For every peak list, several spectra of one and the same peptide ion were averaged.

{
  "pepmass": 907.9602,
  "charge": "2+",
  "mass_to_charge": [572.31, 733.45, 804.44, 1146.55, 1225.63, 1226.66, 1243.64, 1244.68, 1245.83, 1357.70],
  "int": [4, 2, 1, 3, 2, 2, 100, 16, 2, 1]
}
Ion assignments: y7+ at 733.45 | y8+ at 804.44 | y11+ at 1146.55 | y12+ at 1243.64 | b5+ at 572.31 | y12-H2O+ at 1225.63 | y12-NH3+ at 1226.66 | y12+ iso1 at 1244.68
Top hit: TEEVIPLDNASASEIAR, 90%
Modifications: none | Molecular formula: C76H127N21O30 | Bonds covered: 4 of 16 | Residues whose order the peaks leave open: T1-I5, L7-N9, S11-R17

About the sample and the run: The sample was sourced from Escherichia coli. For these spectra the fragmentation method was HCD. Low-resolution MS/MS; allow 0.5 m/z on fragment masses.